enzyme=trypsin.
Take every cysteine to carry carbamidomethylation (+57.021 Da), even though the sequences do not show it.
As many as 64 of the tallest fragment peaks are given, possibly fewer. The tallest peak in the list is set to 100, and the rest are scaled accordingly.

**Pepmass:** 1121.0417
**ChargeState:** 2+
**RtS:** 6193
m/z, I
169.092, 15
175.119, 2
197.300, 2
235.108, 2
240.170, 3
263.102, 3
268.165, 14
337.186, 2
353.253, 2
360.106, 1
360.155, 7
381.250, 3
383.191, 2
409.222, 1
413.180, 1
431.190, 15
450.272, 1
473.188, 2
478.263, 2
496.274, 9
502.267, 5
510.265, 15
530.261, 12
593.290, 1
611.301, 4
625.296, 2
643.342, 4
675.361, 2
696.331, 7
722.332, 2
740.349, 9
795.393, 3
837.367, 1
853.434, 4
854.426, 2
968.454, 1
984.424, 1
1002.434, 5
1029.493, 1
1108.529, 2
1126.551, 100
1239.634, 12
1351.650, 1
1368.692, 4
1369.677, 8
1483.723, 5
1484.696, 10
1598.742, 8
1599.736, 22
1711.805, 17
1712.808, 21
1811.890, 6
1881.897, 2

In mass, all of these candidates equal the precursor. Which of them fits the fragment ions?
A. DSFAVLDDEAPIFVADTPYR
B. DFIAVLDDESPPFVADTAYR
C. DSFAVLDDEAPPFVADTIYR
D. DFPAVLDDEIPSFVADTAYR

The answer is D.

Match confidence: very strong, 99%
Annotation:
m/z 1126.551: y10+
m/z 1712.808: y15+ iso1
m/z 1711.805: y15+
m/z 510.265: y4+
m/z 431.190: b4+
m/z 268.165: internal PAV
m/z 1239.634: y11+
m/z 530.261: b5+
m/z 496.274: internal PAVLD
m/z 740.349: b7-H2O+
m/z 1598.742: y14+
m/z 360.155: b3+
m/z 696.331: y6+
m/z 1483.723: y13+
m/z 1002.434: b9+
m/z 502.267: a5+
m/z 1368.692: y12+
m/z 643.342: b6+
m/z 611.301: internal PAVLDD
m/z 381.250: internal PAVL
m/z 263.102: b2+
m/z 795.393: y7+
m/z 1881.897: y17+
m/z 473.188: internal LDDE
m/z 625.296: y5+
m/z 235.108: a2+
m/z 175.119: y1+
m/z 1108.529: y10-H2O+
m/z 413.180: b4-H2O+
m/z 1029.493: y9+
m/z 360.106: internal DDE
m/z 409.222: y3+
m/z 1351.650: y12-NH3+
m/z 984.424: b9-H2O+